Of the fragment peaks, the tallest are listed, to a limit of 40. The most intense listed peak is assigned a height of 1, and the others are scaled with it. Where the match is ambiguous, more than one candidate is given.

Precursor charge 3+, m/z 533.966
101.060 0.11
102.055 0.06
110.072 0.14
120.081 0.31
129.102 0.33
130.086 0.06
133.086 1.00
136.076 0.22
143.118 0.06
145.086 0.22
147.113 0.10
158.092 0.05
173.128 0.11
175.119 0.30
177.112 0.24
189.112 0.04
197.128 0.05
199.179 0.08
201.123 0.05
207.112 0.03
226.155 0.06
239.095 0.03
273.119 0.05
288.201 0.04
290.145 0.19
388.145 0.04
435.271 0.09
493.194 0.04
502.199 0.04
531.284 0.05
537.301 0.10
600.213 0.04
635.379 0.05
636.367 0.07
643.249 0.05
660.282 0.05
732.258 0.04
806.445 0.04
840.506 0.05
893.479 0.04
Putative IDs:
* KPDPVVASGNSLFLR, probability 99%
Calculated monoisotopic mass: 1598.8780 Da; Bond coverage: 9 of 14; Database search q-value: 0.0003; Precursor neutral mass: 1598.876 Da; Order not fixed by the main ion series: K1-P2, D3-V5, G9-N10, S11-L12
Fragment annotation: {"immonium F": 120.081, "y(1)-NH3": 158.092, "y(1)": 175.119, "b(2)": 226.155, "y(2)": 288.201, "y(3)": 435.271, "b(5)": 537.301, "y(5)": 635.379, "b(6)": 636.367, "y(7)": 806.445, "y(8)": 893.479}

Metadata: The specimen is from Sus scrofa domesticus. Recorded for this sample: strain: primary endometrial cells; material: extracellular vesicles from cell culture medium; medium: DMEM without fetal bovine serum. The protease here was trypsin. Instrument for these spectra: Q Exactive.